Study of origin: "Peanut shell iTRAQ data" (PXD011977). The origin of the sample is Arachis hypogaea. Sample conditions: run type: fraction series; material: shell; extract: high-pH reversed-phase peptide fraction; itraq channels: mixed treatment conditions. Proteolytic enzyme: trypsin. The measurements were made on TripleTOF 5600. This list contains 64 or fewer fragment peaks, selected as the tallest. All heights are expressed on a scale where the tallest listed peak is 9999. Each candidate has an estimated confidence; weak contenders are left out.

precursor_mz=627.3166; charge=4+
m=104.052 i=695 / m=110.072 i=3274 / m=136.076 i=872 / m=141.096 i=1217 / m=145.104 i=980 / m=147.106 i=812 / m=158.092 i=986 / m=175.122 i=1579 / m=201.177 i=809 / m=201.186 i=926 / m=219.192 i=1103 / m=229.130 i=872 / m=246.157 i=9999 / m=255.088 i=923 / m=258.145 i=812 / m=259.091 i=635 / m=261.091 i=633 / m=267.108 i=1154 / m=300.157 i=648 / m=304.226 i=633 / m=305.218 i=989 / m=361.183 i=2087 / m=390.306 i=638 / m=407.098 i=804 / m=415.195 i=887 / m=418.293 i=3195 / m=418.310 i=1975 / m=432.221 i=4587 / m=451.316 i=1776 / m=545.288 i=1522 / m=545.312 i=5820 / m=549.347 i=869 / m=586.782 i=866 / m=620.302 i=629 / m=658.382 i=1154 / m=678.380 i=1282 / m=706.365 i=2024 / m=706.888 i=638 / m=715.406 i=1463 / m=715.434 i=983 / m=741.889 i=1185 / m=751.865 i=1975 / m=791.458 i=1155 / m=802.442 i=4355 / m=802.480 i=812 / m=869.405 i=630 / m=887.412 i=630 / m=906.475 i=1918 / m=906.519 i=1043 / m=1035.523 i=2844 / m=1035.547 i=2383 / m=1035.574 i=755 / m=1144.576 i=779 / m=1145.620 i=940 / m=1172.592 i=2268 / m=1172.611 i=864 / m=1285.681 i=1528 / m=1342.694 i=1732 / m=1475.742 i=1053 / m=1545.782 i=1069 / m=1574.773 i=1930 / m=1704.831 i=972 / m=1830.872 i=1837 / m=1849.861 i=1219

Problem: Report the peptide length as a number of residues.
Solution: Peptide length = 20 residues.

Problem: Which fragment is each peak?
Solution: y1 +R at 175.122, y2 +A at 246.157, y3 +D at 361.183, y4 +A at 432.221, y5 +I at 545.312, y6 +L at 658.382, y7 +G at 715.406, y8 +S at 802.442, b1 +[iTRAQ8plex]-I at 418.293, b2 +M at 549.347, b3 +E at 678.380, b4 +I at 791.458, b5 +D at 906.475, b6 +E at 1035.523, b7 +H at 1172.592, b8 +I at 1285.681, b9 +G at 1342.694, b10++ +C[Carbamidomethyl] at 751.865, b12 +AM at 1704.831, y1-NH3 at 158.092, y2-NH3 at 229.130, y4-NH3 at 415.195, b13-H2O++ at 887.412, b14-H2O at 1830.872, a1 at 390.306, internal-SGL at 258.145, internal-ME at 261.091, internal-EH at 267.108, internal-IAD at 300.157, M immonium at 104.052, H immonium at 110.072

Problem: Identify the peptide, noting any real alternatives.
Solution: [iTRAQ8plex]-IMEIDEHIGC[Carbamidomethyl]AMSGLIADAR
Conf.: very strong

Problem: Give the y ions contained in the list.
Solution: y1, y2, y3, y4, y5, y6, y7 and y8.